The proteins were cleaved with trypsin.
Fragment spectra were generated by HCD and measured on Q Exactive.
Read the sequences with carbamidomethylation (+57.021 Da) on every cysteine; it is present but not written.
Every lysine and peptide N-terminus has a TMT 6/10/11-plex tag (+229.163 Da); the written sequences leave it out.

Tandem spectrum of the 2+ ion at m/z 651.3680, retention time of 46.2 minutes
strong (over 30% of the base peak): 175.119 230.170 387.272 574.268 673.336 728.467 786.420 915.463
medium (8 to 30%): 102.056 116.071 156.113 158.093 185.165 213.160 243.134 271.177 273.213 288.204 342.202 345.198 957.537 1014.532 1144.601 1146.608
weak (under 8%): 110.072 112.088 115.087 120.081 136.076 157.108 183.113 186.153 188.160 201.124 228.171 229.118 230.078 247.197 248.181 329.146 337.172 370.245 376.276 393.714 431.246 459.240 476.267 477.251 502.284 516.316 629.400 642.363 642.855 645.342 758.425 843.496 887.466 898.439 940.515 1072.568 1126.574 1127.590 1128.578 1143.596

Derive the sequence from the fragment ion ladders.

The neutral mass calculated from the precursor m/z 651.3680 and charge 2+ is 1300.721 Da.

y-ion series, C-terminus onward, starting at 19.018 (water plus a proton):
y1 175.119: +156.101 = R
y2 288.204: +113.085 = L/I
y3 387.272: +99.068 = V
y4 516.316: +129.044 = E
y5 629.400: +113.084 = L/I
y6 728.467: +99.067 = V
y7 843.496: +115.029 = D
y8 957.537: +114.041 = N
Spacing between the final y ion and MH+: 344.19 = D with the terminal +229.16

b ladder from the N-terminus, baseline proton = 1.007:
b1 345.198: +344.191 = D with the terminal +229.16
b2 459.240: +114.042 = N
b3 574.268: +115.028 = D
b4 673.336: +99.068 = V
b5 786.420: +113.084 = L/I
b6 915.463: +129.043 = E
b7 1014.532: +99.069 = V
Interval from the last b ion to the full peptide (MH+ less H2O): 269.19 = maybe L/I + R; order not shown

With a calculated mass of 1300.719 Da, DNDVIEVLR is the matched peptide. Caveat: nothing in these steps tells L from I.

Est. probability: 99%
Ions assigned: 175.12 is y1 | 288.20 is y2 | 387.27 is y3 | 516.32 is y4 | 629.40 is y5 | 728.47 is y6 | 843.50 is y7 | 957.54 is y8 | 345.20 is b1 | 459.24 is b2 | 574.27 is b3 | 673.34 is b4 | 786.42 is b5 | 915.46 is b6 | 1014.53 is b7 | 157.11 is y1-H2O | 158.09 is y1-NH3 | 271.18 is y2-NH3 | 370.25 is y3-NH3 | 940.52 is y8-NH3 | 898.44 is b6-NH3 | 431.25 is a2 | 645.34 is a4 | 758.43 is a5 | 887.47 is a6 | 642.36 is parent-H2O(2+) | 642.86 is parent-NH3(2+) | 185.17 is int VI-CO | 201.12 is int EV-CO | 213.16 is int VI | 229.12 is int EV | 230.08 is int ND | 243.13 is int IE | 329.15 is int NDV | 342.20 is int VIE | 102.06 is imm(E) | 112.09 is imm(R-NH3) | 230.17 is whole tag